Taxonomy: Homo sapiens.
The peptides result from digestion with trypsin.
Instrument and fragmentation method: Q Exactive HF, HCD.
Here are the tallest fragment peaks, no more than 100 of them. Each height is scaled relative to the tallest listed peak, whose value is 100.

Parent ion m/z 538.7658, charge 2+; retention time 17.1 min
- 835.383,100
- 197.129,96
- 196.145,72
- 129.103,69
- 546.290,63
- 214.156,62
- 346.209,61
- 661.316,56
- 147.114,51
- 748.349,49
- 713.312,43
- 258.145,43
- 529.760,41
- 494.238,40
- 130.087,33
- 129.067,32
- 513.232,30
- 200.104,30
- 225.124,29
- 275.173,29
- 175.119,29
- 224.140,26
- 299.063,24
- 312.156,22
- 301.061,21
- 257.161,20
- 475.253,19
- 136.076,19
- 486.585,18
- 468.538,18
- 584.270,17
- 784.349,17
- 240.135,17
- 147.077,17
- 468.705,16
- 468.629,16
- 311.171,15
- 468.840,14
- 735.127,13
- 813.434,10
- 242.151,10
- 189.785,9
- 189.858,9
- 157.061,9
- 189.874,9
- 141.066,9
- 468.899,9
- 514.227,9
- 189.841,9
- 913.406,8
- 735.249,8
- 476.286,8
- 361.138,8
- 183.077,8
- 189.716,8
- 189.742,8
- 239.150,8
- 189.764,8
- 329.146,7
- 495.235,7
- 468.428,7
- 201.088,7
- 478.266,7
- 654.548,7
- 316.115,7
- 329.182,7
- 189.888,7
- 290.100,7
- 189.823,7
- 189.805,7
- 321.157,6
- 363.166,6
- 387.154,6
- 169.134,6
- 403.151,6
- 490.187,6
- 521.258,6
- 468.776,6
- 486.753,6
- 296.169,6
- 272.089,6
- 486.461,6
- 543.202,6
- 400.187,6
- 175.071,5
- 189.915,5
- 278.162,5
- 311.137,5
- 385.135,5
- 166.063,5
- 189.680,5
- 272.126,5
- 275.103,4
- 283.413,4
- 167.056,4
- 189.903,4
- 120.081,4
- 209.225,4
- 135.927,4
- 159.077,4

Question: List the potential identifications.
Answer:
1) QLSSDAEAQK [0.99]

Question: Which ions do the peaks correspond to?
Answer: y8 835.383 | y1-H2O 129.103 | y5 546.290 | a2 214.156 | y3 346.209 | y6 661.316 | y1 147.114 | y7 748.349 | b7-H2O 713.312 | y2-NH3 258.145 | prec-H2O^2 529.760 | y1-NH3 130.087 | b5-H2O 513.232 | int. AQ 200.104 | b2-NH3 225.124 | y2 275.173 | b2-H2O 224.140 | b3-NH3 312.156 | y2-H2O 257.161 | y4 475.253 | b6-H2O 584.270 | b8-H2O 784.349 | int. SS-CO 147.077 | b3-H2O 311.171 | b2 242.151 | int. SS-H2O 157.061 | int. SSDA 361.138 | int. AE-H2O 183.077 | int. EAQ 329.146 | int. AE 201.088 | int. DAE 316.115 | b3 329.182 | int. SSD 290.100 | int. DAEA 387.154 | int. SSD-H2O 272.089 | int. AEAQ 400.187 | int. SS 175.071 | int. EAQ-H2O 311.137 | int. AEA 272.126

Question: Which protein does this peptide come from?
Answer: TP53-binding protein 1 (TP53BP1, Q12888), residues 874 to 883.

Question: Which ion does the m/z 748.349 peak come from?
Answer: That peak, m/z 748.349, is y7: the last 7 residues (SDAEAQK), charge 1+.

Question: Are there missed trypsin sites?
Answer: Missed sites: 0.